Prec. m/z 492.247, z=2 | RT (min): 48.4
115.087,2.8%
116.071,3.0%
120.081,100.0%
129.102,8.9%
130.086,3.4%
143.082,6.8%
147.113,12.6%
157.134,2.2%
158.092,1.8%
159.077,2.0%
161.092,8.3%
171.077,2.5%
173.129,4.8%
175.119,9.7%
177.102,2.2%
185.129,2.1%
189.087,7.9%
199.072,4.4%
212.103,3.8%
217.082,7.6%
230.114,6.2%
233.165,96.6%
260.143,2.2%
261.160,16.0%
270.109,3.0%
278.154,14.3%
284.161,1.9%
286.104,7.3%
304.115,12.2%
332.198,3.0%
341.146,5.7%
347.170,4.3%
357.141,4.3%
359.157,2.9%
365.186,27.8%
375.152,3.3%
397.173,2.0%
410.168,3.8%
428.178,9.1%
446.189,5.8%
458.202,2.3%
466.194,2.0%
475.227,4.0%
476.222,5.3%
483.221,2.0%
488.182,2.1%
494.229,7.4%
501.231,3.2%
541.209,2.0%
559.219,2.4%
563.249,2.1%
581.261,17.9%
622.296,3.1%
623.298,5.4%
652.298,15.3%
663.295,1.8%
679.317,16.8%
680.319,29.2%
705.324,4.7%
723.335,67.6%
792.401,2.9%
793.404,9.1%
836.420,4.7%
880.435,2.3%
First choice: FIAASESMK
Estimated confidence: 99%
Mods: none
Chemical formula: C43H70N10O14S
Source protein: Lipoprotein (HMPREF0397_0888, D5RCF3)
Taxon: Fusobacterium nucleatum
Peak annotations:
ion	m/z
y1	147.113
y2	278.154
y3	365.186
y4	494.229
y5	581.261
y6	652.298
y7	723.335
y8	836.420
b2	261.160
b3	332.198
y1-H2O	129.102
y1-NH3	130.086
y2-H2O	260.143
y4-H2O	476.222
y5-H2O	563.249
y7-H2O	705.324
a2	233.165
int(AA-CO)	115.087
int(AA)	143.082
int(IA-CO)	157.134
int(AS)	159.077
int(IA)	185.129
int(SE-H2O)	199.072
int(AAS-H2O)	212.103
int(SE)	217.082
int(AAS)	230.114
int(SES-H2O)	286.104
int(SES)	304.115
int(AASE)	359.157
int(ASES)	375.152
imm F	120.081
Looks chimeric with: TSIGFQGDR (2+), giving y1 175.119, b2 189.087, y3 347.170, y4 475.227, y5 622.296, y6 679.317, y7 792.401

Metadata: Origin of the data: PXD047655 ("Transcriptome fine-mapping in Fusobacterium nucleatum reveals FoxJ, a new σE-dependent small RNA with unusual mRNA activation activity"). Sample species: Fusobacterium nucleatum subsp. nucleatum ATCC 23726. The sample: strain: ATCC 23726; material: cells; genome: NZ_CP028109.1. The peptides result from digestion with trypsin. The peptide ions were fragmented by HCD; the mass spectrometer was Orbitrap Fusion.